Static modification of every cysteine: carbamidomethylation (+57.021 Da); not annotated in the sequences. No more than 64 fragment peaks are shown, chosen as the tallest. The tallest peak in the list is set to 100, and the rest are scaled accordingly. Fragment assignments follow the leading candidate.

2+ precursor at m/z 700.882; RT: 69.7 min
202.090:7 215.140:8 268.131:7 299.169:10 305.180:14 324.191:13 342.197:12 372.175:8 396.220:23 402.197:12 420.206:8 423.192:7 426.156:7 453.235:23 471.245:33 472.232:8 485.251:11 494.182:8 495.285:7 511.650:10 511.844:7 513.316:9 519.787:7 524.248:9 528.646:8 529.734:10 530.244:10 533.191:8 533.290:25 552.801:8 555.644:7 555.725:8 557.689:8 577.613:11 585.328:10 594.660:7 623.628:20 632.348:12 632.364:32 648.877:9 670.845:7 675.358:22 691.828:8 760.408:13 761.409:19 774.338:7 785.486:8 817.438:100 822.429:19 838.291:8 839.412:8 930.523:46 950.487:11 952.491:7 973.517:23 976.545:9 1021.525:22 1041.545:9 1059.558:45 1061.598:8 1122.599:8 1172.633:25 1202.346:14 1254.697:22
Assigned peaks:
305.180: y3 +TGK
420.206: y4 +D
533.290: y5 +L
632.364: y6 +V
760.408: y7 +Q
817.438: y8 +G
930.523: y9 +L
1059.558: y10 +E
1172.633: y11 +L
342.197: b3 +EVL
471.245: b4 +E
402.197: y4-H2O
1041.545: y10-H2O
1254.697: y12-NH3
324.191: b3-H2O
453.235: b4-H2O
299.169: LGQ internal
First choice: EVLELGQVLDTGK
Probability: 0.99
Elemental formula: C61H105N15O22 | Calculated mass: 1399.7559 Da | Matched intensity: 48% | Cleavages seen: 9 of 12 | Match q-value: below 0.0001 | From protein: Protein canopy homolog 4 (CNPY4, Q3SWX1) | Protein's organism: Bos taurus

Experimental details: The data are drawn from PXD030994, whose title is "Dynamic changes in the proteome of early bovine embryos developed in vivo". The analysed material came from Bos taurus. The study follows proteome changes across preimplantation development of bovine embryos produced in vivo in superovulated, inseminated donor cows. Pools of embryos at successive stages (8-12 cell, morula, compact morula, blastocyst in these runs) were compared by label-free spectral counting, with pairwise comparisons between consecutive stages. Enzyme: trypsin. The mass spectrometer used for acquisition was timsTOF Pro.